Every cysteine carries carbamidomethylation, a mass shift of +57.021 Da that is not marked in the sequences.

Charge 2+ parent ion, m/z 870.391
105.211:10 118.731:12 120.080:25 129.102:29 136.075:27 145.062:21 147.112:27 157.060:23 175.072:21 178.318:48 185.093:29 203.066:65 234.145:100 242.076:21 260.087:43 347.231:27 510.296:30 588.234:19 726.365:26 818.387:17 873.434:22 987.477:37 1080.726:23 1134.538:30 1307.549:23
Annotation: y1+ +K 147.112, y2+ +S 234.145, y3+ +L 347.231, y4+ +Y 510.296, y6+ +TN(+0.98) 726.365, y7+ +F 873.434, y8+ +N 987.477, y9+ +F 1134.538, b2+ +SD 203.066, b3+ +G 260.087, y1-H2O+ 129.102, b3-H2O+ 242.076, a2+ 175.072, internal GS 145.062, immonium F 120.080, immonium Y 136.075
Match: SDGSGTTFNFTN(+0.98)YLSK
Reliability: high, 95%
Mods: deamidation on N12; Calculated mass: 1738.7686 Da; Share of listed intensity explained: 73%; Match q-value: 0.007; Residues whose order the peaks leave open: S1-D2, S4-T7, T11-N12

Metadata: The peptides result from digestion with trypsin. Recorded on Orbitrap Fusion Lumos.